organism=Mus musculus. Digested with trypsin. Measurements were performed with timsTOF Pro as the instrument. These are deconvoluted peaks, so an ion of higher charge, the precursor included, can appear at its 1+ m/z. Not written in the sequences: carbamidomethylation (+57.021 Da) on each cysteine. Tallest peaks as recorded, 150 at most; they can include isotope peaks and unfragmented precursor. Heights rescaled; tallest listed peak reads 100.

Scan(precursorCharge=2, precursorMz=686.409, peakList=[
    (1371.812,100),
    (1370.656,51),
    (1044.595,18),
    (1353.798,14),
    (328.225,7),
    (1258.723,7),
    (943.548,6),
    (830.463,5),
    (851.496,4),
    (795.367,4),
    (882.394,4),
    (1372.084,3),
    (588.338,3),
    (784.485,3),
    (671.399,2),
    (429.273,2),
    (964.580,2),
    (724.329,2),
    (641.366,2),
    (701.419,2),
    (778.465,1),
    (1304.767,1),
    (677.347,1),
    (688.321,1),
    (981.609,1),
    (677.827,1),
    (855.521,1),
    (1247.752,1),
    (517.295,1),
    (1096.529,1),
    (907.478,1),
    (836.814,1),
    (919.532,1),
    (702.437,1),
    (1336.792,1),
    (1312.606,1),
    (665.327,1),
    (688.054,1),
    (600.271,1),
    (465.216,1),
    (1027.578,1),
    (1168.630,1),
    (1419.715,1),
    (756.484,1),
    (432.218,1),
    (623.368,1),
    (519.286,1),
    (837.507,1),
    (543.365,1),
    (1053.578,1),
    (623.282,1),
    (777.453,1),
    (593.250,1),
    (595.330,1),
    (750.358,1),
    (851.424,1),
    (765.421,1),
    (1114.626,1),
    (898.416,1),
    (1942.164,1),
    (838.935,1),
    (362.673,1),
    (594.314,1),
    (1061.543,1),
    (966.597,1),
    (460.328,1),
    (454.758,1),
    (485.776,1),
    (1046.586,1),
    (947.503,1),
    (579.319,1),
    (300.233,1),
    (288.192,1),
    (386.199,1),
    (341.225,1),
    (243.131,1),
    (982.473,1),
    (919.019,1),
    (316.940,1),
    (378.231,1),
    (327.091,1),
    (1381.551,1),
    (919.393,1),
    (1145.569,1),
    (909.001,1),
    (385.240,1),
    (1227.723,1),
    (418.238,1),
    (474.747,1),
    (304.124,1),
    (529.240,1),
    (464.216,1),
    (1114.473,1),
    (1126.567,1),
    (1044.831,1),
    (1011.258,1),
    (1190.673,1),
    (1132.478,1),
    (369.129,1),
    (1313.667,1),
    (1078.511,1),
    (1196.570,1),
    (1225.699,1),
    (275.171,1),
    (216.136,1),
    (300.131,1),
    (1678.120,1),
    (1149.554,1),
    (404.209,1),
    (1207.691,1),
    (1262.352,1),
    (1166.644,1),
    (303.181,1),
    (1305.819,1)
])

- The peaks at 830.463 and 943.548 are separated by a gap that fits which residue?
  The two peaks differ by 113.085; this matches leucine or isoleucine (L/I), residue mass 113.084.

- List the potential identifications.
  {"LK(+86.04)TLEIALEQK": "high, 90%"}

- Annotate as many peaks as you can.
  275.17 [y2], 300.23 [a2], 328.23 [b2], 386.20 [y3-18], 404.21 [y3], 429.27 [b3], 517.30 [y4], 588.34 [y5], 671.40 [b5], 701.42 [y6], 756.48 [a6], 784.49 [b6], 830.46 [y7], 837.51 [b7-18], 855.52 [b7], 943.55 [y8], 1027.58 [y9-17], 1044.60 [y9], 1207.69 [b10-18], 1225.70 [b10], 1258.72 [y10], 1371.81 [precursor]

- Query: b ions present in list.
  b2, b3, b5, b6, b7 and b10.

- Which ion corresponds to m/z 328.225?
  The identity of the m/z 328.225 peak is b2: the first 2 residues (LK), charge 1+.